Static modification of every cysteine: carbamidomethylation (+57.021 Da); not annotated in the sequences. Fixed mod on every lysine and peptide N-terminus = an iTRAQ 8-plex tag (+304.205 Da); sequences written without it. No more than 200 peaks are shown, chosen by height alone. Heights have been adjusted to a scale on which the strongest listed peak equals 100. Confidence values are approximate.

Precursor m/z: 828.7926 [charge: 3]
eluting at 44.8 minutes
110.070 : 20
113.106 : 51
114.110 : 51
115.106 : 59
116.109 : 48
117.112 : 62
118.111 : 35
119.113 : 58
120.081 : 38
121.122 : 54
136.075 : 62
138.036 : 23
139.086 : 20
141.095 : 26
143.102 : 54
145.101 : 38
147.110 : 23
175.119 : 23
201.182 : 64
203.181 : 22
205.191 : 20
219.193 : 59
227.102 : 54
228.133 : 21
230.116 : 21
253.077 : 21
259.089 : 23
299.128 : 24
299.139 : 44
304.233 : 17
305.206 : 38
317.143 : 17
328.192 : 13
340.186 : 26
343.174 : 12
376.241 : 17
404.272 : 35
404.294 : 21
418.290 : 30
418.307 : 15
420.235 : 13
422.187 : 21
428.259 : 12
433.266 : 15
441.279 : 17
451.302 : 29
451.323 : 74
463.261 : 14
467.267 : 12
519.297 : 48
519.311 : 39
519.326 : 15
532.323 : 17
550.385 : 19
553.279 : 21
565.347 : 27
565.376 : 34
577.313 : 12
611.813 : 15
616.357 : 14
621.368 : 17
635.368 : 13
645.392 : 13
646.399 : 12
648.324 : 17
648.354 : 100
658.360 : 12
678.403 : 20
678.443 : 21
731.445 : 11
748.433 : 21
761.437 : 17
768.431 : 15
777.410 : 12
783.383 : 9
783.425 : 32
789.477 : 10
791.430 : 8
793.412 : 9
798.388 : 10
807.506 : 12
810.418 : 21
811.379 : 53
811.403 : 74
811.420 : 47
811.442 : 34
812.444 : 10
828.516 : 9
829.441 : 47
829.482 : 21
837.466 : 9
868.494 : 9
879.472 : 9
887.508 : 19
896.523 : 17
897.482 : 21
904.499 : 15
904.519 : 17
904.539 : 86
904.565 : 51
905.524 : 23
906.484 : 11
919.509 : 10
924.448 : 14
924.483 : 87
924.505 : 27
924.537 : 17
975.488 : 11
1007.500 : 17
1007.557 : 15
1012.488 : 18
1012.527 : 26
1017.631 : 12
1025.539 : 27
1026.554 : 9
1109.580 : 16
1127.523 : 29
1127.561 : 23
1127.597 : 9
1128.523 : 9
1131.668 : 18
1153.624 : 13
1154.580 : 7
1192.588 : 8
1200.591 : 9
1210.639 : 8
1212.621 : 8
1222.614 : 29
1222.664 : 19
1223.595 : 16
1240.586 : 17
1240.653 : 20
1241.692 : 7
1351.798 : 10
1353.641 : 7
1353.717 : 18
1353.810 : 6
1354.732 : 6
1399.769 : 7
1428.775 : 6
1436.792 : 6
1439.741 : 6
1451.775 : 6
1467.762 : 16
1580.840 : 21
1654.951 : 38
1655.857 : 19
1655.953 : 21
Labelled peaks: {"113.106": "reporter ion", "114.110": "reporter ion", "115.106": "reporter ion", "116.109": "reporter ion", "117.112": "reporter ion", "118.111": "reporter ion", "119.113": "reporter ion", "121.122": "reporter ion", "136.075": "Imm-Y", "340.186": "internal LPE", "451.323": "y1", "519.311": "b2", "648.354": "b3", "678.443": "y3", "783.425": "a4", "789.477": "y4-H2O", "793.412": "b4-H2O", "807.506": "y4", "811.420": "b4", "887.508": "y5-NH3", "904.539": "y5", "906.484": "b5-H2O", "924.505": "b5", "1007.557": "b6-H2O", "1017.631": "y6", "1025.539": "b6", "1131.668": "y7", "1153.624": "b7", "1222.614": "b8-H2O", "1223.595": "b8-NH3", "1240.653": "b8", "1353.717": "b9", "1354.732": "b9 M+1", "1467.762": "b10", "1580.840": "b11"}
Best candidate: VDEYITQSLNLPEINK (confidence 99%)
Mods: only the fixed ones
Molecular formula: C97[13C]14H182N26[15N]2O35
Calculated mass: 2483.3733 Da
Explained intensity: 34%
Bonds covered: 13 of 15
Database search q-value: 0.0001
From protein: S-(hydroxymethyl)glutathione dehydrogenase (Ahy_B02g058895, A0A445AFM7)
Organism: Arachis hypogaea
Observed mass: 2483.356 Da

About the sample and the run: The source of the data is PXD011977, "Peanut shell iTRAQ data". Species sampled: Arachis hypogaea. Conditions of this sample: run type: fraction series; material: shell; extract: high-pH reversed-phase peptide fraction; itraq channels: mixed treatment conditions. enzyme=trypsin. Run on TripleTOF 5600.